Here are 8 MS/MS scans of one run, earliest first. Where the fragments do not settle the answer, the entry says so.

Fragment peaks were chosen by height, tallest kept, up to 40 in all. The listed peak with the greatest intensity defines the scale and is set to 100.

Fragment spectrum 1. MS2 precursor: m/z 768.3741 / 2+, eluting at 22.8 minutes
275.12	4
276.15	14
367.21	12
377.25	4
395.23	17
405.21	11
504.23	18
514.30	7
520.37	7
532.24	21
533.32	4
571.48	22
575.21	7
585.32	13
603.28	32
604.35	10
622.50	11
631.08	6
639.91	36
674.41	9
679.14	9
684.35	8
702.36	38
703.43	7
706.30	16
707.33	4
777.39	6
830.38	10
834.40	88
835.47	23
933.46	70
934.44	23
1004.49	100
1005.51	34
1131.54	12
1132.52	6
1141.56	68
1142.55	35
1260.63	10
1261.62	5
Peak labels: y2 +TR at 276.15; y3 +E at 405.21; y4 +D at 520.37; y5 +W at 706.30; y6 +A at 777.39; y7 +G at 834.40; y8 +V at 933.46; y9 +A at 1004.49; y10 +H at 1141.56; y10++ at 571.48; y11++ +H at 639.91; b4 at 395.23; b5 +H at 532.24; b6 +A at 603.28; b7 +V at 702.36; b9 +GA at 830.38; b11 +WD at 1131.54; b4-H2O at 377.25; b5-H2O at 514.30; b6-H2O at 585.32; b7-H2O at 684.35; a4 at 367.21; a5 at 504.23; a6 at 575.21; a7 at 674.41; b12 or y11-H2O at 1260.63; b5 13C at 533.32; b6 13C at 604.35; b7 13C at 703.43; y5 13C at 707.33; y7 13C at 835.47; y8 13C at 934.44; y9 13C at 1005.51; b11 13C at 1132.52; y10 13C at 1142.55
Peptide: SGLHHAVGAWDETR
Reliability: 0.99
Intensity explained: 96%; Cleavages seen: 10 of 13; From protein: Lipoprotein (MXAN_2710, Q1D8U6); Protein positions: 166-179; Measured neutral mass: 1534.734 Da; Peptide ends: one end was not made by the enzyme; Stretches of unproven order: S1-L3, T13-R14

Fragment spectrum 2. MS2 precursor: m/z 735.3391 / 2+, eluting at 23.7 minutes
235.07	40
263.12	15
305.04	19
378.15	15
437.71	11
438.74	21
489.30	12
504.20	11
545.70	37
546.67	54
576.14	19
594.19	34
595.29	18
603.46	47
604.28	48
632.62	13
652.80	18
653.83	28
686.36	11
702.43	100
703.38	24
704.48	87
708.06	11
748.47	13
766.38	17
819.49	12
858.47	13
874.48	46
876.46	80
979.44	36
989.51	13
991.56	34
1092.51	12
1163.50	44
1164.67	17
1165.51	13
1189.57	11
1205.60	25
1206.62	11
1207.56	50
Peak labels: y3 +TGK at 305.04; y6 +GRW at 704.48; y7 +D at 819.49; y8 +G at 876.46; y8++ at 438.74; y9 +N(deam) at 991.56; y10 +T at 1092.51; y10++ at 546.67; y11 +D at 1207.56; y11++ at 604.28; b2 +YV at 263.12; b3 +D at 378.15; b5 +TN(deam) at 594.19; b7 +GD at 766.38; b9 +GR at 979.44; y6-H2O at 686.36; y8-H2O at 858.47; y11-H2O at 1189.57; b5-H2O at 576.14; a2 at 235.07
Peptide: YVDTN(deam)GDGRWTGK
Reliability: 0.99
Intensity explained: 55%; Cleavages seen: 8 of 12; From protein: Lipoprotein (MXAN_2710, Q1D8U6); Protein positions: 362-374; Measured neutral mass: 1468.664 Da; Stretches of unproven order: Y1-V2, G8-R9, T11-K13

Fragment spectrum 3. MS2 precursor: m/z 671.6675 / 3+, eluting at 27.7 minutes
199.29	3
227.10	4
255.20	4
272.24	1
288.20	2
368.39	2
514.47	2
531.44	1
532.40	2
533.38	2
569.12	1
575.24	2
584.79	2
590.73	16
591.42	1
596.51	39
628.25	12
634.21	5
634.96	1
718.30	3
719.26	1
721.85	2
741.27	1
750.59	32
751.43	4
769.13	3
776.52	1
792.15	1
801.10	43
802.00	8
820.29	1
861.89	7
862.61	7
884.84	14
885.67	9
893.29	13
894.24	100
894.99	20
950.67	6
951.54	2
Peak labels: y13++ at 750.59; y14++ +T at 801.10; y15++ +W at 894.24; y15+++ at 596.51; y16++ +L at 950.67; y16+++ at 634.21; b2 +IL at 227.10; b6 at 718.30; y15-H2O++ at 884.84; a2 at 199.29; y10-H2O++ or y15-NH3+++ at 590.73; b6 13C at 719.26
Peptide: ILWTGM(ox)PHGLDKDQTQ(deam)R
Reliability: 0.45
Also possible: ILWTGM(ox)PHGLDKDQ(deam)TQR, probability 0.45
Too few site-determining ions to place the modification firmly.
From protein: Lipoprotein (MXAN_2710, Q1D8U6); Protein positions: 390-406; Measured neutral mass: 2011.981 Da

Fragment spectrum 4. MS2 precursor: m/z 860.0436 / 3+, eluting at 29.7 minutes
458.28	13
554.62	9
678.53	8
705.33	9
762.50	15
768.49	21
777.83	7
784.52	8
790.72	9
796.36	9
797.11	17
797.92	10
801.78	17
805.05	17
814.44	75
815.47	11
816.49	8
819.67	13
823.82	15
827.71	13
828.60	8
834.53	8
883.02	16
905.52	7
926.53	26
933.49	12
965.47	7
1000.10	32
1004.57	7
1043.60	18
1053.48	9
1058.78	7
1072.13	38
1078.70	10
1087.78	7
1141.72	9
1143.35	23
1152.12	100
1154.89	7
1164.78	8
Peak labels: y7 at 834.53; y8 +V at 933.49; y9 +A at 1004.57; y10 +H at 1141.72; y15++ at 797.11; y17++ +GD at 883.02; y18++ +S at 926.53; y19++ +F at 1000.10; y21++ +GS at 1072.13; b7 at 814.44; b16++ at 823.82; b21++ at 1087.78; b21-H2O++ at 1078.70; y20++ or b10 at 1043.60; y22++ or b22++ at 1152.12; b7 13C at 815.47
Peptide: FQC(cam)GSFSGDGSGLHHAVGAWDETR
Reliability: 0.99
Intensity explained: 60%; Cleavages seen: 10 of 23; From protein: Lipoprotein (MXAN_2710, Q1D8U6); Protein positions: 156-179; Measured neutral mass: 2577.109 Da; Peptide ends: one end was not made by the enzyme; Stretches of unproven order: F1-C3, G4-S5, G8-D9, G10-H14, G18-D21, E22-R24

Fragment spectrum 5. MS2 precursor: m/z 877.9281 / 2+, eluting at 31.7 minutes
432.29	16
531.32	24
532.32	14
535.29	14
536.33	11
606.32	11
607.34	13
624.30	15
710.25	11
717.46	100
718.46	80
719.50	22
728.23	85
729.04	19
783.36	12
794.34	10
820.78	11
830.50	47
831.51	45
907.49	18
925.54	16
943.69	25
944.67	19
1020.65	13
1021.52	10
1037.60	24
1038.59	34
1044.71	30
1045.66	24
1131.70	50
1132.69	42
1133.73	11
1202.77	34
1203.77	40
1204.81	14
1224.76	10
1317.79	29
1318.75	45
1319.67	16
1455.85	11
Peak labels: y3 +QER at 432.29; y4 +V at 531.32; y5 +W at 717.46; y6 +I at 830.50; y7 +L at 943.69; y8 +T at 1044.71; y9 +S at 1131.70; y10 +A at 1202.77; y11 +D at 1317.79; y12++ +H at 728.23; y14++ +GQ at 820.78; b6 at 624.30; b9 +STL at 925.54; b10 +I at 1038.59; b11 +W at 1224.76; b5-H2O at 535.29; b6-H2O at 606.32; b6-NH3 at 607.34; b8-H2O at 794.34; b9-H2O at 907.49; b10-H2O at 1020.65; y7 13C at 944.67; y8 13C at 1045.66; y9 13C at 1132.69
Peptide: N(deam)GQHDASTLIWVQER
Reliability: 0.60
Also possible: NGQ(deam)HDASTLIWVQER, probability 0.15
Too few site-determining ions to place the modification firmly.
Measured neutral mass: 1753.842 Da

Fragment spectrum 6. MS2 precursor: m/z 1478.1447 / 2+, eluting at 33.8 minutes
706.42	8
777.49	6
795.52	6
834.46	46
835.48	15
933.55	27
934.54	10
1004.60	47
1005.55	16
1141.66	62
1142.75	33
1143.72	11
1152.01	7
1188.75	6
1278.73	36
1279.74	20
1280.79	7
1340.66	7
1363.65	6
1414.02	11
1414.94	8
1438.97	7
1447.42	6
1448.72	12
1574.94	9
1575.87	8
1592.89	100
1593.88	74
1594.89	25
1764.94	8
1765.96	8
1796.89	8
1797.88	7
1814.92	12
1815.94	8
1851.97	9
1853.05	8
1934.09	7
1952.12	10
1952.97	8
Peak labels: y5 at 706.42; y6 +A at 777.49; y7 +G at 834.46; y8 +V at 933.55; y9 +A at 1004.60; y10 +H at 1141.66; y11 +H at 1278.73; y13 +GL at 1448.72; y15 +GS at 1592.89; y17 +GD at 1764.94; y18 +S at 1851.97; y22++ at 1152.01; b12 at 1363.65; b17 at 1814.92; y15-H2O at 1574.94; b6-H2O at 795.52; b17-H2O at 1796.89; b18-H2O at 1934.09; y7 13C at 835.48; y8 13C at 934.54; y9 13C at 1005.55; y10 13C at 1142.75; y11 13C at 1279.74; y15 13C at 1593.88; y17 13C at 1765.96; b17 13C at 1815.94; y18 13C at 1853.05
Peptide: QFTFQ(deam)C(cam)GSFSGDGSGLHHAVGAWDETR
Reliability: 0.55
Also possible: Q(deam)FTFQC(cam)GSFSGDGSGLHHAVGAWDETR, probability 0.35
Too few site-determining ions to place the modification firmly.
From protein: Lipoprotein (MXAN_2710, Q1D8U6); Protein positions: 153-179; Measured neutral mass: 2954.275 Da

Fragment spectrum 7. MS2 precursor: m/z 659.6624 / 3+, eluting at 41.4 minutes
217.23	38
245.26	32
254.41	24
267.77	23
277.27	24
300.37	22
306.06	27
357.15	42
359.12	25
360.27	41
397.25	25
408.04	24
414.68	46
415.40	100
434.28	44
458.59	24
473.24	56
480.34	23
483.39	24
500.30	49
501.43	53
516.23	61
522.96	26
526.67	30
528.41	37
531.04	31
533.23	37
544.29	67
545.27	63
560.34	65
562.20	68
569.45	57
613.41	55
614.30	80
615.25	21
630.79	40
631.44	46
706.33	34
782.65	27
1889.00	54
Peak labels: y10++ at 516.23; b12++ at 631.44; b8++ or b3-NH3 at 473.24; y5 or y12++ at 614.30
Peptide: FRWGDSPVGSDGTPLWAK isolated at M+1
Reliability: 0.60
Measured neutral mass: 1975.965 Da (M+1 peak)

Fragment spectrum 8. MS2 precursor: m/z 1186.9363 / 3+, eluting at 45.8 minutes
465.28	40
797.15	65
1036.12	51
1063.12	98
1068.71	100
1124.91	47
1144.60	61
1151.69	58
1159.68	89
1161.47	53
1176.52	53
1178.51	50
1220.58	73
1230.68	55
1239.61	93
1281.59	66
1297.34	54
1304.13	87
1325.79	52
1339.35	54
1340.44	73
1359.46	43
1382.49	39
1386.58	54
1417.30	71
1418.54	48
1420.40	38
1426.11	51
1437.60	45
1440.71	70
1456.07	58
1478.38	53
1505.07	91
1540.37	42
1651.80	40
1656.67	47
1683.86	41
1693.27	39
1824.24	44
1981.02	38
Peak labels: no ion series assigned
Peptide: no confident match
Measured neutral mass: 3557.787 Da

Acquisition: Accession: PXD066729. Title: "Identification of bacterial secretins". Sample conditions: material: cell envelope. Enzymatic digestion was performed using trypsin. Spectra from LTQ Orbitrap Elite, fragmentation method CID. The fragment scans are low resolution (about ±0.5 m/z).